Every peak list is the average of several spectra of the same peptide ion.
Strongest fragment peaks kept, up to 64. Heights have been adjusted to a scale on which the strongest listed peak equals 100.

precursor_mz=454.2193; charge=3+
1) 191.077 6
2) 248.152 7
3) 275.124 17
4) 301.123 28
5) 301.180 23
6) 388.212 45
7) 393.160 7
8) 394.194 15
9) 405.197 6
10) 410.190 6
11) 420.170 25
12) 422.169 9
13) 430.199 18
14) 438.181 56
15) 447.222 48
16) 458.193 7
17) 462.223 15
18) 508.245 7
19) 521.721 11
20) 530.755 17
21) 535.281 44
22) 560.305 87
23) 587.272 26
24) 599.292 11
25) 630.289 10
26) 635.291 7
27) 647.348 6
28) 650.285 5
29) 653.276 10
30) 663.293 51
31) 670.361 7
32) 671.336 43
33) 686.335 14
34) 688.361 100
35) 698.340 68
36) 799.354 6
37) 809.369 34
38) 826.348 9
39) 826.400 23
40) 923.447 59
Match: YHHPQYFSGPK, probability 0.99
Molecular formula: C65H85N17O16 | Monoisotopic mass: 1359.6360 Da | Explained intensity: 56% | Order taken from the database: G9-K11
Fragment matches:
mz,ion
301.180,y3
388.212,y4
535.281,y5
698.340,y6
826.400,y7
923.447,y8
462.223,y8++
530.755,y9++
599.292,y10++
301.123,b2
438.181,b3
663.293,b5
826.348,b6
809.369,y7-NH3
405.197,y7-NH3++
420.170,b3-H2O
521.721,b8-H2O++
410.190,a3
635.291,a5
275.124,HH internal

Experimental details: Species sampled: Zea mays. Tandem mass spectra were obtained by CID.